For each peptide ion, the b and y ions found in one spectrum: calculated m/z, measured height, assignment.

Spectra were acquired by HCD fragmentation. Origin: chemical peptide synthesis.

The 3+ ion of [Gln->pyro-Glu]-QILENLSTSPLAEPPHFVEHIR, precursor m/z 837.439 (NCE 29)
(1131.606 100.00%) <y9>,
(566.307 98.00%) <y9++>,
(771.415 75.00%) <y13++>,
(908.971 56.01%) <y16++>,
(694.377 54.00%) <b6>,
(338.207 40.99%) <b3>,
(814.931 32.01%) <y14++>,
(581.293 23.00%) <b5>,
(865.455 21.00%) <y15++>,
(467.250 18.01%) <b4>,
(1260.648 18.01%) <y10>,
(1022.534 17.00%) <y18++>,
(1034.553 16.00%) <y8>,
(965.513 15.00%) <y17++>,
(800.441 13.00%) <y6>,
(175.119 12.00%) <y1>,
(469.254 12.00%) <y7++>,
(666.346 12.00%) <y11++>,
(425.262 9.00%) <y3>,
(554.305 9.00%) <y4>,
(517.780 8.00%) <y8++>,
(653.373 8.00%) <y5>,
(1331.686 8.00%) <y11>,
(288.203 6.00%) <y2>,
(630.828 6.00%) <y10++>,
(937.500 6.00%) <y7>,
(722.888 5.00%) <y12++>,
(1541.822 5.00%) <y13>,
(225.123 4.00%) <b2>,
(1087.055 4.00%) <y19++>

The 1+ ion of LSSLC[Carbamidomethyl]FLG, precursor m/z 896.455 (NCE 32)
(288.155 100.00%) <b3>,
(201.123 77.44%) <b2>,
(401.239 51.61%) <b4>,
(561.270 48.39%) <b5>,
(496.222 45.17%) <y4>,
(708.339 41.94%) <b6>,
(336.192 19.36%) <y3>,
(821.423 16.13%) <b7>,
(189.123 9.68%) <y2>

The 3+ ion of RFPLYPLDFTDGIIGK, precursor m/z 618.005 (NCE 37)
(677.377 100.00%) <b5>,
(514.314 62.99%) <b4>,
(317.218 26.00%) <y3>,
(204.134 24.00%) <y2>,
(487.324 22.00%) <y5>,
(965.494 14.00%) <y9>,
(1002.541 13.00%) <b8>,
(703.398 12.00%) <y7>,
(304.177 9.00%) <b2>,
(602.351 9.00%) <y6>,
(850.467 7.00%) <y8>,
(147.113 5.00%) <y1>,
(1078.578 4.00%) <y10>,
(201.118 3.00%) <b3++>,
(1175.631 3.00%) <y11>,
(387.719 2.00%) <b6++>,
(401.230 2.00%) <b3>,
(430.302 2.00%) <y4>,
(588.319 2.00%) <y11++>,
(887.514 2.00%) <b7>,
(244.166 1.00%) <y5++>,
(339.192 1.00%) <b5++>

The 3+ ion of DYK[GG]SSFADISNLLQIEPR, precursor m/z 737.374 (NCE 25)
(642.357 100.00%) <y5>,
(755.441 87.01%) <y6>,
(514.298 62.01%) <y4>,
(272.172 58.01%) <y2>,
(401.214 43.99%) <y3>,
(728.341 40.99%) <b12++>,
(1028.432 26.00%) <b8>,
(521.235 22.00%) <b3>,
(1069.600 20.00%) <y9>,
(671.799 13.00%) <b11++>,
(868.525 13.00%) <y7>,
(982.568 13.00%) <y8>,
(1141.516 13.00%) <b9>,
(1342.591 12.00%) <b11>,
(913.405 10.00%) <b7>,
(1455.675 10.00%) <b12>,
(784.883 9.00%) <b13++>,
(848.912 9.00%) <b14++>,
(378.224 8.00%) <y6++>,
(571.262 7.00%) <b9++>,
(842.368 6.00%) <b6>,
(514.720 5.00%) <b8++>,
(608.267 5.00%) <b4>,
(905.455 5.00%) <b15++>,
(1228.548 5.00%) <b10>,
(1568.759 5.00%) <b13>,
(175.119 4.00%) <y1>,
(279.098 4.00%) <b2>,
(321.682 4.00%) <y5++>,
(614.778 4.00%) <b10++>,
(695.299 4.00%) <b5>,
(966.513 4.00%) <y16++>,
(434.766 2.00%) <y7++>,
(491.788 2.00%) <y8++>,
(535.304 2.00%) <y9++>,
(969.976 2.00%) <b16++>

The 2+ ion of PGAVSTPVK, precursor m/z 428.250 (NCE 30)
(758.441 100.00%) <y8>,
(343.234 45.00%) <y3>,
(701.419 28.00%) <y7>,
(155.081 25.00%) <b2>,
(226.119 25.00%) <b3>,
(147.113 21.00%) <y1>,
(531.314 21.00%) <y5>,
(630.382 17.00%) <y6>,
(325.187 12.00%) <b4>,
(513.267 11.00%) <b6>,
(444.282 6.00%) <y4>,
(246.181 4.00%) <y2>,
(610.320 2.00%) <b7>,
(412.219 1.00%) <b5>,
(709.388 1.00%) <b8>

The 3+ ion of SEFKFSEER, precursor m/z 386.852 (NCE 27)
(667.305 100.00%) <y5>,
(520.236 37.99%) <y4>,
(471.738 26.00%) <y7++>,
(398.203 24.00%) <y6++>,
(304.162 21.00%) <y2>,
(217.082 18.01%) <b2>,
(433.204 10.00%) <y3>,
(175.119 8.00%) <y1>,
(795.400 8.00%) <y6>,
(536.259 3.00%) <y8++>,
(639.314 2.00%) <b5>

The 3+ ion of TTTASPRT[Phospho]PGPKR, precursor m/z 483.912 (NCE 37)
(554.341 100.00%) <y5>,
(203.103 31.01%) <b2>,
(175.119 28.00%) <y1>,
(624.316 23.00%) <y11++>,
(277.674 20.00%) <y5++>,
(573.793 16.00%) <y10++>,
(457.288 12.00%) <y4>,
(538.274 11.00%) <y9++>

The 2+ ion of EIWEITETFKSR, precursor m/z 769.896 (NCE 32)
(868.452 100.00%) <y7>,
(981.536 70.02%) <y8>,
(1110.579 50.98%) <y9>,
(1296.658 34.01%) <y10>,
(648.833 30.00%) <y10++>,
(638.362 26.00%) <y5>,
(767.405 24.00%) <y6>,
(558.256 21.00%) <b4>,
(429.213 20.00%) <b3>,
(243.134 15.00%) <b2>,
(262.151 11.00%) <y2>,
(175.119 9.00%) <y1>,
(491.272 9.00%) <y8++>,
(537.314 9.00%) <y4>,
(555.793 8.00%) <y9++>,
(390.246 5.00%) <y3>,
(705.375 5.00%) <y11++>,
(434.730 2.00%) <y7++>,
(671.340 2.00%) <b5>